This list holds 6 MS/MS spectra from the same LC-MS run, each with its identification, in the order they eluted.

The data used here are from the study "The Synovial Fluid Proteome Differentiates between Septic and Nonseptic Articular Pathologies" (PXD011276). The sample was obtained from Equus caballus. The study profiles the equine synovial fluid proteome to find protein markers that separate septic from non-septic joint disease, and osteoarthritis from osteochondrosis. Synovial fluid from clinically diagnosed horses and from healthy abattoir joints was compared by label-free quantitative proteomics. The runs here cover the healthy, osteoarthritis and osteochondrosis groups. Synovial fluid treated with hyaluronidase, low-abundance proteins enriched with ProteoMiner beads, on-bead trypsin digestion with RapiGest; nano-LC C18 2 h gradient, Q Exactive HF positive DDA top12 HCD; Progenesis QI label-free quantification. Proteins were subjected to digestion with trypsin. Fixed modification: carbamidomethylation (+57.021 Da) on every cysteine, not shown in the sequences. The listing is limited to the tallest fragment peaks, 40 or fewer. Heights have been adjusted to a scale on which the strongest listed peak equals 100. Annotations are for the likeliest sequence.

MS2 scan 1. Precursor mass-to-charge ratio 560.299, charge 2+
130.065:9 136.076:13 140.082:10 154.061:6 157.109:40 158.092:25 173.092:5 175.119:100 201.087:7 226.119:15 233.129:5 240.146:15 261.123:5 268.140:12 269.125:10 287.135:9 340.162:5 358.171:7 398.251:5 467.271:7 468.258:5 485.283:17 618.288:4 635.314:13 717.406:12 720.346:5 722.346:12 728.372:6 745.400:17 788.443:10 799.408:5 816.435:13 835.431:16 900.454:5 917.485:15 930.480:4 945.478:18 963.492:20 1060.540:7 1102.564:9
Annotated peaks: 175.119 is y1; 157.109 is y1-H2O; 158.092 is y1-NH3; 963.492 is y8; 945.478 is b8; 485.283 is b4; 745.400 is b6; 835.431 is y7; 917.485 is a8; 635.314 is y5; 136.076 is imm. Y; 816.435 is b7; 722.346 is y6; 268.140 is b2-NH3; 717.406 is a6; 788.443 is a7; 287.135 is y2-NH3; 358.171 is y3-NH3; 467.271 is b4-H2O; 201.087 is int. AE; 728.372 is b6-NH3; 261.123 is y4-NH3++; 468.258 is b4-NH3; 173.092 is int. AE-CO; 398.251 is b3; 799.408 is b7-NH3; 618.288 is y5-NH3
Suggested sequence: RQLSPYAER
Conf.: 99%
Monoisotopic mass: 1118.5833 Da | Protein: Apolipoprotein A-IV (APOA4, F6RZ27) | Position in protein: 158-166 | Measured neutral mass: 1118.583 Da

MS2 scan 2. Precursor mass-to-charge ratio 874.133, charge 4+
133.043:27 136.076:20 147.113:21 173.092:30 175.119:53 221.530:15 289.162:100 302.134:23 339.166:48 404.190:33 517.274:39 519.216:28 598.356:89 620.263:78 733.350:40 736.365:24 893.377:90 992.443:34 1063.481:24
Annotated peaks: 289.162 is y2; 893.377 is y7; 620.263 is y5; 175.119 is y1; 733.350 is y6; 992.443 is y8; 404.190 is y3; 173.092 is b2; 519.216 is y4; 133.043 is imm. C(cam); 1063.481 is y9; 302.134 is b3; 136.076 is imm. Y
Suggested sequence: TAEVHVDAHYYEQNEQPTGTCAVCITDDNR
Conf.: 90%
Monoisotopic mass: 3492.4947 Da | Measured neutral mass: 3492.503 Da

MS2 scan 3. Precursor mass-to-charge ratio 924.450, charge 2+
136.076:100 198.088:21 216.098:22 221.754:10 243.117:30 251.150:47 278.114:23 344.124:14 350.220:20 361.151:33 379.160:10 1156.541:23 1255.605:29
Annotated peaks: 136.076 is imm. Y; 251.150 is b2; 361.151 is int. YNT-H2O; 1255.605 is b11; 278.114 is int. NY; 1156.541 is b10; 216.098 is int. NT; 198.088 is int. NT-H2O; 350.220 is b3; 379.160 is int. YNT
Suggested sequence: LHVTQQDNYGVYNTVP
Conf.: 90%
Monoisotopic mass: 1846.8850 Da | Protein: Neutrophil cytosol factor 4 (NCF4, A0A3Q2HP23) | Position in protein: 401-416 | Measured neutral mass: 1846.885 Da

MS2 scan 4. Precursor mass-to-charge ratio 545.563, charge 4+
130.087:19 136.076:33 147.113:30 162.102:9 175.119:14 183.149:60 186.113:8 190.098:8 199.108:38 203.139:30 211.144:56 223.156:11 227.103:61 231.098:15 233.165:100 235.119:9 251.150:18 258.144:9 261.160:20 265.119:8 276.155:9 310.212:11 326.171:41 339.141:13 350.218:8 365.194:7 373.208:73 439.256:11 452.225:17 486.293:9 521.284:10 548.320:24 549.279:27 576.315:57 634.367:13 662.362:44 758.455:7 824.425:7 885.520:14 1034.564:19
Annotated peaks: 233.165 is a2; 373.208 is y3; 576.315 is int. PEVIH; 662.362 is int. PLSNHI; 326.171 is int. PEV; 147.113 is y1; 549.279 is int. PLSNH; 261.160 is b2; 1034.564 is y9; 130.087 is y1-NH3; 452.225 is int. LSNH; 339.141 is int. SNH; 439.256 is int. PEVI; 310.212 is int. PLV; 276.155 is y2; 258.144 is y2-H2O; 486.293 is y4; 350.218 is int. VIH; 824.425 is y7; 365.194 is int. NHI
Suggested sequence: IFPEVIHPLVPLSNHIPEK
Conf.: 90%
Monoisotopic mass: 2178.2201 Da | Protein: Syndecan (SDC4, A0A9L0RVY5) | Position in protein: 79-97 | Measured neutral mass: 2178.223 Da

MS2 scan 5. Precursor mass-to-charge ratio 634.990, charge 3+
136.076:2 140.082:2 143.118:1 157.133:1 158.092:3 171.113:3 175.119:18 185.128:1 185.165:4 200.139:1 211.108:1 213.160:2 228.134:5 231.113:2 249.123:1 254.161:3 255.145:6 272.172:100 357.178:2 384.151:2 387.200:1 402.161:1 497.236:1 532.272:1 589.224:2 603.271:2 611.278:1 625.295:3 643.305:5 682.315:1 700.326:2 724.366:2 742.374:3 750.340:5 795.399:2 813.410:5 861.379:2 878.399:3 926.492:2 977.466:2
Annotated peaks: 272.172 is y2; 175.119 is y1; 255.145 is y2-NH3; 228.134 is int. QV; 643.305 is b7; 813.410 is b9; 750.340 is y6; 185.165 is int. IV-CO; 742.374 is b8; 625.295 is b7-H2O; 171.113 is b2; 254.161 is y2-H2O; 878.399 is y7; 158.092 is y1-NH3; 603.271 is y5; 795.399 is b9-H2O; 231.113 is int. FT-H2O; 977.466 is y8; 357.178 is b4; 724.366 is b8-H2O; 861.379 is y7-NH3; 213.160 is int. IV; 926.492 is b10; 157.133 is int. AI-CO; 497.236 is b6-H2O; 200.139 is int. QV-CO; 387.200 is y3; 185.128 is int. AI; 143.118 is a2; 249.123 is int. FT; 402.161 is int. DGTQ
Suggested sequence: IGADGTQVAIVQFTDDPR
Conf.: 99%
Monoisotopic mass: 1901.9483 Da | Protein: Collagen alpha-1(XIV) chain (COL14A1, A0A9L0RD15) | Position in protein: 1065-1082 | Measured neutral mass: 1901.948 Da

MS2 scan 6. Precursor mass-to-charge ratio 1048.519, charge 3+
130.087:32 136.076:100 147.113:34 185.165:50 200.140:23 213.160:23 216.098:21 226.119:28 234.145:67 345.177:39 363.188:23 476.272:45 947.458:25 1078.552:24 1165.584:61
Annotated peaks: 136.076 is imm. Y; 234.145 is y2; 1165.584 is y10; 185.165 is a2; 476.272 is y4; 345.177 is y3-H2O; 147.113 is y1; 130.087 is y1-NH3; 226.119 is int. PAG; 947.458 is b8; 1078.552 is y9; 213.160 is b2; 363.188 is y3; 216.098 is int. TN
Suggested sequence: VITNQYNNPAGLYSSENISNFNNLLESK
Conf.: 90%
Monoisotopic mass: 3142.5207 Da | Protein: PDZ and LIM domain 1 (PDLIM1, A0A9L0S3Z5) | Position in protein: 113-140 | Measured neutral mass: 3142.535 Da